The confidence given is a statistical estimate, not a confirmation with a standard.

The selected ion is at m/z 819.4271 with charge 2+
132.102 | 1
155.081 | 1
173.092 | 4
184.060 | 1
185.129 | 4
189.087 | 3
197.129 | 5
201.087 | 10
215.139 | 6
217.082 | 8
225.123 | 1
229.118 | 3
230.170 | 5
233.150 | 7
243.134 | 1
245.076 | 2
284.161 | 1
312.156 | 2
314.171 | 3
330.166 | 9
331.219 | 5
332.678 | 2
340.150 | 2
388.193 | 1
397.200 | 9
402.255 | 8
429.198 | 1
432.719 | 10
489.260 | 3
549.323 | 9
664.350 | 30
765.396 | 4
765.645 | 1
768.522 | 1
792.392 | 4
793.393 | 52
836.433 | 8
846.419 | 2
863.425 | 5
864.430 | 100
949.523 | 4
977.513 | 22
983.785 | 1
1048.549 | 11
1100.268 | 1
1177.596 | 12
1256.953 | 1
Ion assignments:
m/z 132.102: y1 +L
m/z 233.150: y2 +T
m/z 331.219: b1 +(tmt)-T
m/z 402.255: b2 +A
m/z 549.323: b3 +F
m/z 664.350: b4 +D
m/z 793.393: b5 +E
m/z 864.430: b6 +A
m/z 977.513: b7 +I
m/z 1048.549: b8 +A
m/z 1177.596: b9 +E
m/z 215.139: y2-H2O
m/z 330.166: y3-H2O
m/z 846.419: b6-H2O
m/z 765.396: a5
m/z 836.433: a6
m/z 949.523: a7
m/z 173.092: internal-EA-CO
m/z 185.129: internal-AI
m/z 189.087: internal-DT-CO
m/z 201.087: internal-EA
m/z 217.082: internal-DT
m/z 225.123: internal-EL-H2O
m/z 229.118: internal-LD
m/z 243.134: internal-EL
m/z 245.076: internal-DE
m/z 314.171: internal-EAI
m/z 429.198: internal-DEAI
m/z 230.170: tag ion
Matches:
1. (tmt)-TAFDEAIAELDTL (confident)
Matched intensity: 87%
Bonds covered: 11 of 12
Order not fixed by the main ion series: L10-D11

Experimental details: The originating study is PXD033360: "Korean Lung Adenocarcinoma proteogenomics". Source species: Homo sapiens. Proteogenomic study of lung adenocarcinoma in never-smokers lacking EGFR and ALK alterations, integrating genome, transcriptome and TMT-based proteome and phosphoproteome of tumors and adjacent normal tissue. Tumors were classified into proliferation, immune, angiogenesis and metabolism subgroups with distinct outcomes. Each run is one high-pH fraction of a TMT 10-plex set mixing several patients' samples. The protease here was trypsin. Instrument: Q Exactive (fragmentation by HCD).